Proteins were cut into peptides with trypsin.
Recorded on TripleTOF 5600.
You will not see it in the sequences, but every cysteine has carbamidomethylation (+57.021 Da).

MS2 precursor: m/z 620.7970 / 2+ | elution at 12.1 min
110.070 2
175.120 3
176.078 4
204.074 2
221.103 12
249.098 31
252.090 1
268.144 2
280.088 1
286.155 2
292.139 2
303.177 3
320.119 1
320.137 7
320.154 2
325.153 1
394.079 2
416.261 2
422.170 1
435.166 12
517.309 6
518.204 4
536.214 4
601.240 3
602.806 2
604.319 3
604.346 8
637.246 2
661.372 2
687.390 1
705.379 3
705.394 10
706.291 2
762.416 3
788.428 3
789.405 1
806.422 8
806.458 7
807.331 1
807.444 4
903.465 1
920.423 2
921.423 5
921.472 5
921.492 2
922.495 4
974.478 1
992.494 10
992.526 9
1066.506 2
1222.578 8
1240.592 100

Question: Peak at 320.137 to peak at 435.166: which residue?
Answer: The gap equals 115.029 and corresponds to aspartate (D), which has a residue mass of 115.027.

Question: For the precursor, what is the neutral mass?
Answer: Taking the proton mass 1.00728 off the m/z and then multiplying by 2 gives 1239.579 Da.

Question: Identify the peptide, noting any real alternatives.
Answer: [-17.0265]-QHADTTSTIQR
Conf.: 99%
Also possible: none in contention

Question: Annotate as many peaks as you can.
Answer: 110.070 imm. H, 175.120 y1, 221.103 a2, 249.098 b2, 286.155 y2-NH3, 292.139 a3, 303.177 y2, 320.137 b3, 416.261 y3, 435.166 b4, 517.309 y4, 518.204 b5-H2O, 536.214 b5, 604.346 y5, 637.246 b6, 687.390 y6-H2O, 705.394 y6, 706.291 b7-H2O, 788.428 y7-H2O, 789.405 y7-NH3, 806.422 y7, 807.331 b8-H2O, 903.465 y8-H2O, 920.423 b9-H2O, 921.472 y8, 974.478 y9-H2O, 992.494 y9, 1240.592 parent

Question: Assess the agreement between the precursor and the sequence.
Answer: -4.0 ppm, based on a calculated m/z of 620.7995.

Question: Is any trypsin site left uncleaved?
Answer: No missed cleavages.

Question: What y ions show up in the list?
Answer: y1, y2, y3, y4, y5, y6, y7, y8 and y9.

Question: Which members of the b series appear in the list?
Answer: b2, b3, b4, b5 and b6.